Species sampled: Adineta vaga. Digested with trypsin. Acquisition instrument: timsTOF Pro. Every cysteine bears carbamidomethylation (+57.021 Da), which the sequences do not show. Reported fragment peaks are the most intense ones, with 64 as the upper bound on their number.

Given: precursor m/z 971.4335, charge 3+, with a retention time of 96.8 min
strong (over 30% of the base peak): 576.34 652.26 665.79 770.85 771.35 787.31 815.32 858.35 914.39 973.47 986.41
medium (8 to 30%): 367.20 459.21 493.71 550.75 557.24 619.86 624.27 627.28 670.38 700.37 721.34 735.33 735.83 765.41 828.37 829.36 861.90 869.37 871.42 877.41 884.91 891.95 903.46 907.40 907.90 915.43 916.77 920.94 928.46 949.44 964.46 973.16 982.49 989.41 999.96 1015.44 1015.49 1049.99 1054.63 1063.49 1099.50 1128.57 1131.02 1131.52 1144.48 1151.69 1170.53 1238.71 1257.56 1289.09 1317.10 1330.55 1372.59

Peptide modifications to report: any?
Nope.

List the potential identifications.
GMGCFVYVTEIDPICALQACMEGYK
Confidence in the match: confident, 99%

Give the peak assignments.
367.20 [y(3)], 627.28 [y(5)], 787.31 [y(6)], 858.35 [y(7)], 986.41 [y(8)], 493.71 [y(8)(2+)], 1099.50 [y(9)], 1170.53 [y(10)], 1330.55 [y(11)], 665.79 [y(11)(2+)], 770.85 [y(13)(2+)], 828.37 [y(14)(2+)], 884.91 [y(15)(2+)], 949.44 [y(16)(2+)], 999.96 [y(17)(2+)], 1131.02 [y(19)(2+)], 652.26 [b(6)], 815.32 [b(7)], 914.39 [b(8)], 1015.44 [b(9)], 1144.48 [b(10)], 1257.56 [b(11)], 1372.59 [b(12)], 624.27 [a(6)], 459.21 [TEID internal], 771.35 [y(13)(2+)+i], 1131.52 [y(19)(2+)+i]

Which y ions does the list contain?
y3, y5, y6, y7, y8, y9, y10, y11, y13, y14, y15, y16, y17 and y19.

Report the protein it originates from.
Adenosylhomocysteinase (EDS130_LOCUS4973, A0A814U6Y0, Adineta ricciae), residues 340 to 364; it is shared, with other genes numbering 12.

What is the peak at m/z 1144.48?
For m/z 1144.48, the assignment is b(10): the first 10 residues (GMGCFVYVTE), charge 1+.

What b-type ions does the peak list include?
b6, b7, b8, b9, b10, b11 and b12.